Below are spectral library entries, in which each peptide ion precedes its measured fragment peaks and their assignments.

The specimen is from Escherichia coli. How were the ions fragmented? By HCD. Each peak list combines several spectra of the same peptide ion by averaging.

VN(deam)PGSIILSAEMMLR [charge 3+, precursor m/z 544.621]
#1 120.081 = 3706
#2 129.102 = 1517
#3 136.076 = 1128
#4 143.118 = 2184
#5 155.081 = 1156 <int. PG>
#6 157.133 = 1697
#7 169.097 = 2181
#8 175.119 = 3642 <y(1)>
#9 187.108 = 3462 <a(2)>
#10 201.087 = 1310 <int. AE>
#11 204.134 = 1499
#12 214.118 = 1389
#13 215.103 = 1811 <b(2)>
#14 224.103 = 1577 <int. PGS-H2O>
#15 242.113 = 2578 <int. PGS>
#16 279.196 = 1152
#17 288.203 = 1366 <y(2)>
#18 327.203 = 2184
#19 337.187 = 2429
#20 351.203 = 1302
#21 355.198 = 3430 <int. PGSI>
#22 365.219 = 1959
#23 393.214 = 1944
#24 419.244 = 2176 <y(3)>
#25 438.237 = 2649
#26 468.283 = 2678 <int. PGSII>
#27 506.298 = 1308
#28 537.304 = 2934
#29 550.285 = 5707 <y(4)>
#30 569.295 = 2126 <b(6)>
#31 679.326 = 5688 <y(5)>
#32 682.380 = 2020 <b(7)>
#33 707.409 = 1810
#34 724.389 = 1402
#35 750.364 = 4233 <y(6)>
#36 794.441 = 2379
#37 808.419 = 2394
#38 837.395 = 9999 <y(7)>
#39 950.480 = 4482 <y(8)>
#40 1063.567 = 1617 <y(9)>
Match probability: 0.99

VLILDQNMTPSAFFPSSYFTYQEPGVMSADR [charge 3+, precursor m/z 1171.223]
#1 254.113 = 977
#2 258.108 = 439 <int. QE>
#3 290.146 = 381 <y(2)>
#4 292.129 = 428 <int. YQ>
#5 326.243 = 893 <b(3)>
#6 352.189 = 655
#7 403.197 = 399 <int. PSAF>
#8 417.176 = 525 <int. MTPS>
#9 435.188 = 408 <int. PSSY>
#10 448.215 = 1326 <y(4)>
#11 554.260 = 439
#12 579.255 = 1794 <y(5)>
#13 665.293 = 649
#14 682.415 = 365 <b(6)>
#15 683.302 = 363 <int. PSSYFT>
#16 735.344 = 365 <y(7)>
#17 796.460 = 393 <b(7)>
#18 814.399 = 392
#19 832.398 = 9999 <y(8)>
#20 898.441 = 355
#21 915.453 = 442
#22 927.497 = 896 <b(8)>
#23 961.439 = 3164 <y(9)>
#24 974.419 = 431
#25 993.494 = 344
#26 1010.537 = 837 <b(9)-H2O>
#27 1011.524 = 956 <b(9)-NH3>
#28 1028.543 = 1520 <b(9)>
#29 1072.474 = 677 <y(10)-NH3>
#30 1089.497 = 2365 <y(10)>
#31 1104.470 = 344
#32 1252.562 = 2326 <y(11)>
#33 1283.664 = 468 <b(12)>
#34 1332.686 = 370
#35 1353.610 = 2383 <y(12)>
#36 1430.737 = 512 <b(13)>
#37 1500.678 = 1883 <y(13)>
#38 1577.807 = 600 <b(14)>
#39 1663.744 = 609 <y(14)>
#40 1934.866 = 1918 <y(17)>
Match probability: 0.99

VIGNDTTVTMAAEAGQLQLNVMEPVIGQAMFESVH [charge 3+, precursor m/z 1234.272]
#1 156.077 = 5546 <y(1)>
#2 169.133 = 2744 <int. PV-CO>
#3 185.165 = 2082 <a(2)>
#4 186.088 = 1428 <int. GQ>
#5 197.129 = 3474 <int. PV>
#6 213.160 = 1398 <b(2)>
#7 214.118 = 1066 <int. NV>
#8 228.134 = 1159 <int. LN>
#9 342.177 = 2514 <y(3)>
#10 471.220 = 1531 <y(4)>
#11 499.253 = 1543 <b(5)>
#12 552.271 = 1231
#13 570.261 = 1086
#14 588.281 = 1133
#15 618.288 = 2837 <y(5)>
#16 652.307 = 1178
#17 657.829 = 2010 <y(12) 2+>
#18 666.311 = 1306
#19 683.337 = 1300 <b(7)-H2O>
#20 701.348 = 1064 <b(7)>
#21 749.329 = 2461 <y(6)>
#22 760.334 = 1042
#23 765.384 = 1099
#24 782.405 = 1477 <b(8)-H2O>
#25 800.416 = 2033 <b(8)>
#26 820.366 = 3171 <y(7)>
#27 837.415 = 1040
#28 873.412 = 1059
#29 883.452 = 1258 <b(9)-H2O>
#30 996.492 = 1028
#31 1005.447 = 7270 <y(9)>
#32 1014.503 = 1224 <b(10)-H2O>
#33 1032.507 = 1076 <b(10)>
#34 1103.538 = 1194 <b(11)>
#35 1118.529 = 3044 <y(10)>
#36 1141.573 = 1039
#37 1314.654 = 9999 <y(12)>
#38 1425.678 = 1144 <y(13)-H2O>
#39 1443.696 = 1781 <y(13)>
#40 1574.736 = 3156 <y(14)>
Match probability: 0.99

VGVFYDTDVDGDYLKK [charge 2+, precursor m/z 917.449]
#1 120.081 = 5551 <Imm-F>
#2 129.102 = 4414 <a(2)>
#3 136.076 = 3418 <Imm-Y>
#4 147.113 = 2265 <y(1)>
#5 157.097 = 2139 <b(2)>
#6 175.119 = 2378
#7 211.144 = 2704
#8 219.150 = 1578
#9 256.166 = 9999 <b(3)>
#10 275.208 = 2311 <y(2)>
#11 283.144 = 2828 <int. FY-CO>
#12 287.099 = 3938
#13 303.407 = 1841
#14 303.449 = 3608
#15 304.166 = 2978 <int. GVF>
#16 311.139 = 1597 <int. FY>
#17 375.240 = 3729 <a(4)>
#18 403.234 = 1882 <b(4)>
#19 408.247 = 2674
#20 426.165 = 1788 <int. FYD>
#21 467.229 = 1904 <int. GVFY>
#22 538.302 = 1644
#23 551.355 = 2713 <y(4)>
#24 716.333 = 2244 <y(12) 2+>
#25 723.404 = 4227 <y(6)>
#26 789.867 = 3972 <y(13) 2+>
#27 838.429 = 3652 <y(7)>
#28 867.909 = 1585 <y(15) 2+>
#29 888.412 = 2724
#30 892.419 = 3689
#31 899.489 = 3149
#32 908.439 = 2987 <precursor-H2O 2+>
#33 908.926 = 2494 <precursor-NH3 2+>
#34 937.494 = 3104 <y(8)>
#35 1052.521 = 2995 <y(9)>
#36 1153.575 = 5386 <y(10)>
#37 1214.605 = 1676
#38 1268.605 = 9109 <y(11)>
#39 1431.663 = 6967 <y(12)>
#40 1578.720 = 2055 <y(13)>
Match probability: 0.99